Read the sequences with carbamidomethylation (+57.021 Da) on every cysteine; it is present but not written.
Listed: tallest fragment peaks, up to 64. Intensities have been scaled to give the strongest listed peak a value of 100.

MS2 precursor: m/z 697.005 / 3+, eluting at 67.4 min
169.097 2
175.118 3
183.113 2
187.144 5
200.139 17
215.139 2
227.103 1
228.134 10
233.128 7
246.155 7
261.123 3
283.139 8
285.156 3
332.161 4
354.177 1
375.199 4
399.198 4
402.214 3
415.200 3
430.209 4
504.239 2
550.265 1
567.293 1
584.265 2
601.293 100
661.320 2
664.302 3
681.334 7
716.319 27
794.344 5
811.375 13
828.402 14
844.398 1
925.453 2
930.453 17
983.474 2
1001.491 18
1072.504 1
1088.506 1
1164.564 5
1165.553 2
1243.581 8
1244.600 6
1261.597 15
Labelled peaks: int(PA) at 169.10; y1+ at 175.12; int(TI-CO) at 187.14; a2+ at 200.14; int(TI) at 215.14; int(PE) at 227.10; b2+ at 228.13; int(PY-CO) at 233.13; y2+ at 246.16; int(PY) at 261.12; int(NPA) at 283.14; b3+ at 285.16; int(PYA) at 332.16; y3+ at 375.20; b4+ at 399.20; y7++ at 415.20; int(PANF) at 430.21; y4+ at 504.24; b6-NH3+ at 550.27; b6+ at 567.29; y5-NH3+ at 584.27; y5+ at 601.29; int(PYATID) at 661.32; b7-NH3+ at 664.30; b7+ at 681.33; y6+ at 716.32; b8-NH3+ at 811.38; b8+ at 828.40; b9+ at 925.45; y8+ at 930.45; y9-H2O+ at 983.47; y9+ at 1001.49; b10+ at 1088.51; y10+ at 1164.56; b12-NH3+ at 1243.58; y11+ at 1261.60
Match: NLGNPANFPYATIDPEEAR [0.99]
Mods: none | Chemical formula: C92H137N25O31 | Calculated monoisotopic mass: 2087.9912 Da | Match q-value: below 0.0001 | Protein match: Obg-like ATPase 1 (SMACR_04940, A0A8S8ZFH1) | Taxon: Sordaria macrospora | Observed mass: 2087.993 Da | Order taken from the database: N1-L2, P5-A6

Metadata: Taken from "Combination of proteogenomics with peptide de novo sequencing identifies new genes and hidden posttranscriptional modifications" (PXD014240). Sample source (organism): Sordaria macrospora. The sample: strain: R19027 (wild type); genotype: wild type; genome: PRJNA391581; material: mycelium; time: 7 days; medium: BMM liquid medium; method: trypsin digestion, pH 8. The peptides result from digestion with trypsin.